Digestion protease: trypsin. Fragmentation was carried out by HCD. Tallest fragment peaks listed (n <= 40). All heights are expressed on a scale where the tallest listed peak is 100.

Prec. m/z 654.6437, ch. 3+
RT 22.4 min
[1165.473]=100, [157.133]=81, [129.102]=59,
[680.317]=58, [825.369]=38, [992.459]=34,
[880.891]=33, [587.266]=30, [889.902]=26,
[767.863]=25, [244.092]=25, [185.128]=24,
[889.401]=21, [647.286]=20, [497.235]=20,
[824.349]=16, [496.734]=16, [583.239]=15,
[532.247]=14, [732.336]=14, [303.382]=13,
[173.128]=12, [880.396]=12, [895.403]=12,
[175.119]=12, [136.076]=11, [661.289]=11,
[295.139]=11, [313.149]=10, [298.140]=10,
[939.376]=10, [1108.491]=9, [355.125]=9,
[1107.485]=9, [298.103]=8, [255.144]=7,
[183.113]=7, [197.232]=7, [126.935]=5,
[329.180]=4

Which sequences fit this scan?
AIQDAGLKPEDYENNER 0.99

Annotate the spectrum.
imm Y = 136.076 | a2 = 157.133 | y1 = 175.119 | b2 = 185.128 | int. QD = 244.092 | y4 = 532.247 | y9^2 = 583.239 | y10^2 = 647.286 | y5 = 661.289 | y12^2 = 732.336 | y13^2 = 767.863 | y6 = 824.349 | y14^2 = 825.369 | y15-H2O^2 = 880.396 | y15-NH3^2 = 880.891 | y15^2 = 889.401 | y15^2 13C = 889.902 | y7 = 939.376 | y9 = 1165.473

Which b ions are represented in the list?
b2.

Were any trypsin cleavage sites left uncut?
None present.

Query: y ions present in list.
y1, y4, y5, y6, y7, y9, y10, y12, y13, y14 and y15.